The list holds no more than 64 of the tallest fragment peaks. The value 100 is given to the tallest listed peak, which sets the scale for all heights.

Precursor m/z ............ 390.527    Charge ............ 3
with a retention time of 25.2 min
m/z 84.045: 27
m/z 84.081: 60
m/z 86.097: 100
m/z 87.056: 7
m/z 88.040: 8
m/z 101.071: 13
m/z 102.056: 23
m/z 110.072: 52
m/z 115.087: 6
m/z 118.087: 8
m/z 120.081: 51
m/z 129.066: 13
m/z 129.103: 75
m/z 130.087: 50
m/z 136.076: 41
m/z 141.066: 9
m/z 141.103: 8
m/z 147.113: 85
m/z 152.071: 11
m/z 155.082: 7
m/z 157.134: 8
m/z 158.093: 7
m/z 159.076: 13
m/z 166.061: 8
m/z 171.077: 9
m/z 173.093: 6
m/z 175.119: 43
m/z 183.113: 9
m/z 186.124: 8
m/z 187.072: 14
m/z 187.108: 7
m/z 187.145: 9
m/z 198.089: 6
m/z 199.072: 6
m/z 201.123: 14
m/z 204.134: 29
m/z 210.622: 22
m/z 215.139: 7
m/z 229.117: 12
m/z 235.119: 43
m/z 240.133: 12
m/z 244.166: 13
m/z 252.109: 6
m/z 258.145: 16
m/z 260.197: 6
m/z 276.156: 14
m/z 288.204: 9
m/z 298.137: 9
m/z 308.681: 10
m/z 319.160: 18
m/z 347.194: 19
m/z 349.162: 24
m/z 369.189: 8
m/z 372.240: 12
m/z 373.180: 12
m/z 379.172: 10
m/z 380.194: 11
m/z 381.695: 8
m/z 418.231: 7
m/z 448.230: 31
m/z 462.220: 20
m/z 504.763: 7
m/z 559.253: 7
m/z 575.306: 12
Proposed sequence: PHNVM(ox)IDAEK
Match confidence: 99%
Mods: oxidation on M5 | Explained intensity: 55% | Source protein: Casein kinase II subunit alpha (kin-3, P18334) | Protein positions: 158-167 | Species: Caenorhabditis elegans | Order taken from the database: P1-H2
Labelled peaks: y_1 147.113, y_2 276.156, y_3 347.194, y_4 462.220, y_5 575.306, b_2 235.119, b_3 349.162, b_4 448.230, b_5(2+) 298.137, y_1-H2O 129.103, y_1-NH3 130.087, y_2-H2O 258.145, Imm-E-H2O 84.045, Imm-K-NH3 84.081, Imm-L/I 86.097, Imm-N 87.056, Imm-D 88.040, Imm-E 102.056, Imm-H 110.072

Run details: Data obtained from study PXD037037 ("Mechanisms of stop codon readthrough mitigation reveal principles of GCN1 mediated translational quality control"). The study covers Caenorhabditis elegans and Homo sapiens. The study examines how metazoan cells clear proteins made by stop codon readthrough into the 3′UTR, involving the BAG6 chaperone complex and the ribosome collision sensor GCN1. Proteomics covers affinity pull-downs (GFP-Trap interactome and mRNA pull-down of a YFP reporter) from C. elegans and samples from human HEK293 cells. Protein digestion was performed with trypsin. These are HCD spectra acquired on Q Exactive HF.